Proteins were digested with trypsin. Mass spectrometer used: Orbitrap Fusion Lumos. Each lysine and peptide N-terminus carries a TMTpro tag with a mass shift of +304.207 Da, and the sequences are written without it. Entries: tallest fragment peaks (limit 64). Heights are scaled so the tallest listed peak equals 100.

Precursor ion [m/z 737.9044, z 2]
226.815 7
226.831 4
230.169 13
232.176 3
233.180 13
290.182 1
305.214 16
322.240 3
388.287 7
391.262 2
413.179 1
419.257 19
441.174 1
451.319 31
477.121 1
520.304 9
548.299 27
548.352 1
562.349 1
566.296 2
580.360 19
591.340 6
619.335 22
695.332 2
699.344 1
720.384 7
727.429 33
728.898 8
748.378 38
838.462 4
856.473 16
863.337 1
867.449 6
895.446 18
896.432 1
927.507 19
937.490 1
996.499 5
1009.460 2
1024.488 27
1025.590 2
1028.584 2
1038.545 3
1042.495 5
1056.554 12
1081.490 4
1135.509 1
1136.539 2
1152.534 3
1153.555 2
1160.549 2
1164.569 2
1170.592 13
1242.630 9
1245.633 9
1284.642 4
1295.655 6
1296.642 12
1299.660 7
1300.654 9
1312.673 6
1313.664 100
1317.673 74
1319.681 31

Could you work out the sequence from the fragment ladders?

From precursor m/z 737.9044 and charge 2+, the neutral mass comes to 1473.794 Da.

y ladder, read from the C-terminal end, beginning with water plus a proton (19.018):
y1 451.319: +432.301 = K(+304.21)
y2 580.360: +129.041 = E
y3 727.429: +147.069 = F
y4 856.473: +129.044 = E
y5 927.507: +71.034 = A
y6 1056.554: +129.047 = E
Subtract the last y ion from the whole peptide (MH+): 418.25 = N with the terminal +304.21

b series, N-terminal end first, starting from the mass of a proton (1.007):
b1 419.257: +418.250 = N with the terminal +304.21
b2 548.299: +129.042 = E
b3 619.335: +71.036 = A
b4 748.378: +129.043 = E
b5 895.446: +147.068 = F
b6 1024.488: +129.042 = E
From the final b ion to the whole peptide (MH+ minus water): 432.30 = K(+304.21)

The matching sequence is NEAEFEK, which has a calculated mass of 1473.796 Da.

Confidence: secure
Ion assignments: 305.21 is cleaved tag; 391.26 is a1; 419.26 is b1; 451.32 is y1; 520.30 is a2; 548.30 is b2; 562.35 is y2-H2O; 580.36 is y2; 591.34 is a3; 619.34 is b3; 720.38 is a4; 727.43 is y3; 728.90 is precursor-H2O^2+; 748.38 is b4; 838.46 is y4-H2O; 856.47 is y4; 867.45 is a5; 895.45 is b5; 927.51 is y5; 996.50 is a6; 1024.49 is b6; 1038.55 is y6-H2O; 1056.55 is y6